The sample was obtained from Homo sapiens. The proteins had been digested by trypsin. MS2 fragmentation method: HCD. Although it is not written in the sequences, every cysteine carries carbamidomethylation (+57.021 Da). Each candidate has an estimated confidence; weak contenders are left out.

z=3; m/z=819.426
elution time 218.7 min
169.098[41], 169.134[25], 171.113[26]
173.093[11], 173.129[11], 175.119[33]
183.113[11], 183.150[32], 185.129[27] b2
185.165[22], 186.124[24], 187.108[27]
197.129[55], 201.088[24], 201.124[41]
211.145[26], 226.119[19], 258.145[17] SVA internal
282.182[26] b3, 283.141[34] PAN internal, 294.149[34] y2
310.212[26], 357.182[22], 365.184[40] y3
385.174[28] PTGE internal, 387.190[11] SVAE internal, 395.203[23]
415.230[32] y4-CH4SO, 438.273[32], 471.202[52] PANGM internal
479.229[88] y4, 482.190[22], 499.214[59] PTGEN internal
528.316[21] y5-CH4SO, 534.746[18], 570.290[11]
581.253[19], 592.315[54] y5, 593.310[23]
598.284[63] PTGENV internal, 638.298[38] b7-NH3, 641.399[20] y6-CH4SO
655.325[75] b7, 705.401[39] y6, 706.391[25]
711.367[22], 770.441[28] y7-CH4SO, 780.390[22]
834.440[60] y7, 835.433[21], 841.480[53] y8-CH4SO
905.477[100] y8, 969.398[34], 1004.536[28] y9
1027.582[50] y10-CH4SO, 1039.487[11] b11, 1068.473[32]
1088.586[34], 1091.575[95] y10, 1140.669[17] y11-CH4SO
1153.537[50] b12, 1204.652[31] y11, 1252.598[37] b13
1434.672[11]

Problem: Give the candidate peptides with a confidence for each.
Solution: LAPANGMPTGENVISVAELINAM[Oxidation]K
Estimated probability: 99%

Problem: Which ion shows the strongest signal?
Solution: Ion y8 is the peak at m/z 905.477: the last 8 residues (AELINAMK), charge 1+.

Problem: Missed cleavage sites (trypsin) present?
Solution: Zero.

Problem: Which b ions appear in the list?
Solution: b2, b3, b7, b11, b12 and b13.

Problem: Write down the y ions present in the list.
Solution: y2, y3, y4, y5, y6, y7, y8, y9, y10 and y11.